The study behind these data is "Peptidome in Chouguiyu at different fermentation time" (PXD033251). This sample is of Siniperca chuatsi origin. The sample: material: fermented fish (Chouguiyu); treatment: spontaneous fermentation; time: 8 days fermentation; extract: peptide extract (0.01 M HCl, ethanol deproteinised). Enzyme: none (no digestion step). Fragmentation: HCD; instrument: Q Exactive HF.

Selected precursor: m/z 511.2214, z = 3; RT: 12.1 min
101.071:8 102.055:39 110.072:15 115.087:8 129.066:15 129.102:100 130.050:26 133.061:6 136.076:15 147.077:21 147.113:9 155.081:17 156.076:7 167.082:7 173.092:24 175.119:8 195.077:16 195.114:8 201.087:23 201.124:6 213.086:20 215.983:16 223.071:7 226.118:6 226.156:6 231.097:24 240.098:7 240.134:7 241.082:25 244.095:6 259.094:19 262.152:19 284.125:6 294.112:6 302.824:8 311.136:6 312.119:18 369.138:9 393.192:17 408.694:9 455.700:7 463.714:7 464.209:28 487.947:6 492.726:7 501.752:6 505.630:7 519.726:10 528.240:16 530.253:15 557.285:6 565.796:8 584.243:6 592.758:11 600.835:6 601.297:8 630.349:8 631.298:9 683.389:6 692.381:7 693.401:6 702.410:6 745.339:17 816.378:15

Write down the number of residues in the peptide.
It has 13 residues.

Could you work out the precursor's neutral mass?
1530.642 Da, found by subtracting 1.00728 from the m/z and multiplying the difference by 3.

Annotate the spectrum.
y1 +R 175.119; y2 +S 262.152; y3 +M 393.192; y4 +H 530.253; y5 +T 631.298; y6 +N 745.339; y7 +A 816.378; y7++ 408.694; b2 +EE 259.094; y8-H2O++ 463.714; y8-NH3++ 464.209; y9-H2O++ 528.240; y10-H2O++ 592.758; b2-H2O 241.082; b3-H2O 312.119; a1 102.055; a2 231.097; imm. Q 101.071; imm. H 110.072

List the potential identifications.
EEAEEQANTHMSR
Conf.: confident, 99%

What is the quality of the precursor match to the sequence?
The calculated value is m/z 511.2196, and the resulting error is +3.6 ppm.

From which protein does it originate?
Fast skeletal muscle myosin heavy chain isoform 2 (G0YU49), residues 1886 to 1898 (shared; other genes: 3).

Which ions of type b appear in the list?
b2.

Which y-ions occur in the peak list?
y1, y2, y3, y4, y5, y6 and y7.